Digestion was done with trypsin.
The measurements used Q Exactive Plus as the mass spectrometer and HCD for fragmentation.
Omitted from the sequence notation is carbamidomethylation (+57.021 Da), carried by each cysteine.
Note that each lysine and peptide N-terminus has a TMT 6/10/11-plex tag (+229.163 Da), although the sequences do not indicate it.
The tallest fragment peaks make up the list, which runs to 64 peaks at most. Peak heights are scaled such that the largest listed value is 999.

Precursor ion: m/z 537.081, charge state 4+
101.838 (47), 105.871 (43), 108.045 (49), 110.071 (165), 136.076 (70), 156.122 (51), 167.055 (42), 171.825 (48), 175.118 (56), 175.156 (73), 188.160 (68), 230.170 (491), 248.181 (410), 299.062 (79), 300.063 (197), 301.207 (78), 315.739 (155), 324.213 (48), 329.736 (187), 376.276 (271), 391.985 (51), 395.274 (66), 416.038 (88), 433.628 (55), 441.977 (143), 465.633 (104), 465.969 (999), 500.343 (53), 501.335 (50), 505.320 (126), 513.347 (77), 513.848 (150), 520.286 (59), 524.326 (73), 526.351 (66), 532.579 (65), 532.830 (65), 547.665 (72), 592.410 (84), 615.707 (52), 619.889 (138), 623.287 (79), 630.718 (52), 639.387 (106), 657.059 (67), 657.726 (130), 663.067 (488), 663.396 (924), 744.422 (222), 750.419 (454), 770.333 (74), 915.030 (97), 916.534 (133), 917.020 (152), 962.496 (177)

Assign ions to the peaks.
y1+ +K (376.28), y2+ +E (505.32), y4+ +SA (663.40), y5+ +S (750.42), y7+ +PD (962.50), y10++ +PAK (744.42), y11+++ +K (615.71), b1+ +A (301.21), b2++ +K (329.74), b5++ +PAK (592.41), b5+++ (395.27), b7+++ +PD (465.97), b10+++ +SSA (547.67), prec-H2O++++ (532.58), prec-NH3++++ (532.83), tag ion (230.17)

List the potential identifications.
AKPAKPDSSAEK
Assignment confidence: confident, 98%
Also possible: n/a

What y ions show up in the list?
y1, y2, y4, y5, y7, y10 and y11.

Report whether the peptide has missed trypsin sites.
There are none.